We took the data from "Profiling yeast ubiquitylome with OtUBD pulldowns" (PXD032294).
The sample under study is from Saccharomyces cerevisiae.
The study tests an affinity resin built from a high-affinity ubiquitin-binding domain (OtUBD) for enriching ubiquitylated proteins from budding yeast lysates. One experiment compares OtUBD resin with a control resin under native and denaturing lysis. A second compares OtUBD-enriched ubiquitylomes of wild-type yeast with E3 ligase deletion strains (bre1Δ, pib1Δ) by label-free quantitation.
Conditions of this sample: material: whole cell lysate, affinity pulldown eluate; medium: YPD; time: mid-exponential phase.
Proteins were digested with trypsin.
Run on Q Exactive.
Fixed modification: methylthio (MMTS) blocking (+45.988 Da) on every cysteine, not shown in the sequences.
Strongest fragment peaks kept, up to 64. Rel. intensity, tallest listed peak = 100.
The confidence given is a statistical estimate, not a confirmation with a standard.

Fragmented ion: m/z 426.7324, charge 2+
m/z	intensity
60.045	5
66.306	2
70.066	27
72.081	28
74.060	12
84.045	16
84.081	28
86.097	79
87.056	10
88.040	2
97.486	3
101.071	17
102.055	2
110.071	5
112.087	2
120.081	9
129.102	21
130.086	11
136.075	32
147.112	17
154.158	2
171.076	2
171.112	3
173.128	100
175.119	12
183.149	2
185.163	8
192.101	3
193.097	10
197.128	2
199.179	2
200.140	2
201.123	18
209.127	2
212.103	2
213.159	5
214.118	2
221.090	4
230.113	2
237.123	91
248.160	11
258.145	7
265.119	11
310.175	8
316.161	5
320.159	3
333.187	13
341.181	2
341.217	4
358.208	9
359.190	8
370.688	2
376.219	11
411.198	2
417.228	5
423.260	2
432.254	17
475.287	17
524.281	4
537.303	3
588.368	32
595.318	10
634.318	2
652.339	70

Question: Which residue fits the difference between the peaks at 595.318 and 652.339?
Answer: A difference of 57.021 is observed; it matches glycine (G), residue mass 57.021.

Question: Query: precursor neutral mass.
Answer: It is 851.450 Da, since (m/z − 1.00728) × 2 gives that value.

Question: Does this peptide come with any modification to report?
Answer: Negative.

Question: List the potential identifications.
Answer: SLGYVASR (prob. 99%)

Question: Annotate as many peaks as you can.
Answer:
60.045	a1
72.081	imm V
86.097	imm L/I
112.087	imm R-NH3
136.075	imm Y
171.112	int LG
173.128	a2
175.119	y1
193.097	int GY-CO
201.123	b2
221.090	int GY
258.145	b3
316.161	y3-NH3
320.159	int GYV
333.187	y3
432.254	y4
595.318	y5
652.339	y6